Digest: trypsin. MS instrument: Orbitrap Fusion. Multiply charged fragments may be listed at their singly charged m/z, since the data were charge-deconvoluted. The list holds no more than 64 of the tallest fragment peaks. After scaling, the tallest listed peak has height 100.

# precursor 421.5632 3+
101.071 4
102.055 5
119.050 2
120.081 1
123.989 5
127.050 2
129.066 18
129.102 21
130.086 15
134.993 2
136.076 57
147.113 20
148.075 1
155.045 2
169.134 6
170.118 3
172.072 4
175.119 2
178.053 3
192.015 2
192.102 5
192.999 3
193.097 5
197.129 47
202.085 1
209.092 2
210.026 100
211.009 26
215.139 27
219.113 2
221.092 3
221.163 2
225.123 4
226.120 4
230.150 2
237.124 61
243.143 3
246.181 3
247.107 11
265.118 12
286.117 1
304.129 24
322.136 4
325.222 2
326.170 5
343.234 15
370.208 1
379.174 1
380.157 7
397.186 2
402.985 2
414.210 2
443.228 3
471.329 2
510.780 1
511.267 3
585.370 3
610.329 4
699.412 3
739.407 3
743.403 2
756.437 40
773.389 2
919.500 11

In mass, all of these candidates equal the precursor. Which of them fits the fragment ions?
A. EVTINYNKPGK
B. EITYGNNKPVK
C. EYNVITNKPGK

B, that is, EITYGNNKPVK. The counts of b and y ions that match are 1 for A, 9 for B and 1 for C.

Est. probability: 99%
Interpreted peaks: 102.055: a1; 129.102: y1-H2O; 130.086: y1-NH3; 136.076: Y immonium; 147.113: y1; 215.139: a2; 225.123: b2-H2O; 246.181: y2; 286.117: internal-GNN; 325.222: y3-H2O; 326.170: b3-H2O; 343.234: y3; 370.208: y7-NH3++; 414.210: internal-GNNK; 471.329: y4; 510.780: y9++; 585.370: y5; 699.412: y6; 739.407: y7-NH3; 756.437: y7; 919.500: y8